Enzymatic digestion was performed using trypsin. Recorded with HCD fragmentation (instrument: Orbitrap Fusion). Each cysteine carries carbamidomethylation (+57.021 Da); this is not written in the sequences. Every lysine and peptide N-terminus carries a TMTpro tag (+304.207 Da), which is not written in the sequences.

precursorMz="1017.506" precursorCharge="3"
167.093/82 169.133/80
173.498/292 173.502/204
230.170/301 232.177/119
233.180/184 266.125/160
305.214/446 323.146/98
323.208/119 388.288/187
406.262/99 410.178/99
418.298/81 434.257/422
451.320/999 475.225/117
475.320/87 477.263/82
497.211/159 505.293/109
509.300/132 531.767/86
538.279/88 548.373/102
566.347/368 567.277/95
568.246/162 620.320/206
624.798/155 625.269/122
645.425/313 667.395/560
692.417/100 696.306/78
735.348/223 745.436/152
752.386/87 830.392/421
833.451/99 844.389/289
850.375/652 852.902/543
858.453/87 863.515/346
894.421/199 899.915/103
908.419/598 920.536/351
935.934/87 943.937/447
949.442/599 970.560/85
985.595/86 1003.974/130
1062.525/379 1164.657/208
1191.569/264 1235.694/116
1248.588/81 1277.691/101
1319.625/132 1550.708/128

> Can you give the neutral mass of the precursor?
Using (m/z − 1.00728) × 3, the mass is 3049.496 Da.

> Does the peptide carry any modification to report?
No, nothing to report.

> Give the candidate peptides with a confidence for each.
1) EADDDVIEGASSGHQAFPGPVTDK, 0.99

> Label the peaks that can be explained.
{"266.125": "HQ internal", "305.214": "whole tag", "323.146": "GHQ internal", "406.262": "a(1)", "410.178": "SGHQ internal", "434.257": "b(1)", "451.320": "y(1)", "505.293": "b(2)", "509.300": "y(7) 2+", "566.347": "y(2)", "567.277": "PGPVTD internal", "620.320": "b(3)", "667.395": "y(3)", "735.348": "b(4)", "844.389": "b(14) 2+", "850.375": "b(5)", "863.515": "y(5)", "908.419": "b(15) 2+", "920.536": "y(6)", "943.937": "b(16) 2+", "949.442": "b(6)", "1062.525": "b(7)", "1164.657": "y(8)", "1191.569": "b(8)", "1235.694": "y(9)", "1248.588": "b(9)", "1319.625": "b(10)", "1550.708": "b(13)"}

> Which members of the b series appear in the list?
b1, b2, b3, b4, b5, b6, b7, b8, b9, b10, b13, b14, b15 and b16.